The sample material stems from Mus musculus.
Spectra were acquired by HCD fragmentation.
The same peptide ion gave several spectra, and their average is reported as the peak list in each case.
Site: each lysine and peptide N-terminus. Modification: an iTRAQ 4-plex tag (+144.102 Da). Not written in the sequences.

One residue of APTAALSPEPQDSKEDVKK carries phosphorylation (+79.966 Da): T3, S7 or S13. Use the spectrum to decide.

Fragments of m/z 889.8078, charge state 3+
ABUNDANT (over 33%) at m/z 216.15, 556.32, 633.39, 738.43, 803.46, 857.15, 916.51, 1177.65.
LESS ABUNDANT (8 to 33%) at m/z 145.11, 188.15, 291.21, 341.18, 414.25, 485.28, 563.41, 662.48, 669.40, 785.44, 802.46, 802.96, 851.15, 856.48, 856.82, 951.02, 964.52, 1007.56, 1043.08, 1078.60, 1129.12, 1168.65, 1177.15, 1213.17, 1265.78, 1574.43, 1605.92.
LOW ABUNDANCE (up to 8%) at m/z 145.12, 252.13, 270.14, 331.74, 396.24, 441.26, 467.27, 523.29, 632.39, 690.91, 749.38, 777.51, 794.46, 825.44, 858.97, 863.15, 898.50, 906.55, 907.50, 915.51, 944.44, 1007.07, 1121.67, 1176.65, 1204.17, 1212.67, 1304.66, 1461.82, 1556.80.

S7 is the site: APTAALS[+79.9663]PEPQDSKEDVKK. Take b3 at 414.25, b4 at 485.28 and b5 at 556.32: this evidence fits S7 and not T3. Evidence: y7++ at 633.39, y10++ at 803.46 and y12++ at 916.51. Fits S7. Does not fit S13.

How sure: confident
Annotation: [(803.46, "y10++"), (857.15, "parent-H3PO4+++"), (1177.65, "y18-H3PO4++"), (916.51, "y12++"), (633.39, "y7++"), (216.15, "b1"), (738.43, "b7-H3PO4"), (556.32, "b5"), (662.48, "y3"), (188.15, "a1"), (485.28, "b4"), (1007.56, "y14-H3PO4++"), (145.11, "tag ion"), (951.02, "y13-H3PO4++"), (1078.60, "y16-H3PO4++"), (964.52, "b9-H3PO4"), (1043.08, "y15-H3PO4++"), (291.21, "y1"), (1265.78, "y7"), (414.25, "b3"), (1605.92, "y10"), (563.41, "y2"), (341.18, "PTAA internal"), (669.40, "b6"), (1129.12, "y17-H3PO4++"), (777.51, "y4"), (467.27, "b4-H2O"), (270.14, "PTA internal"), (396.24, "b3-H2O"), (906.55, "y5"), (794.46, "y10-H2O++"), (252.13, "PTA-H2O internal"), (690.91, "y8++"), (907.50, "y12-H2O++"), (858.97, "y11-H2O++"), (1304.66, "b12-H3PO4"), (331.74, "y3++")]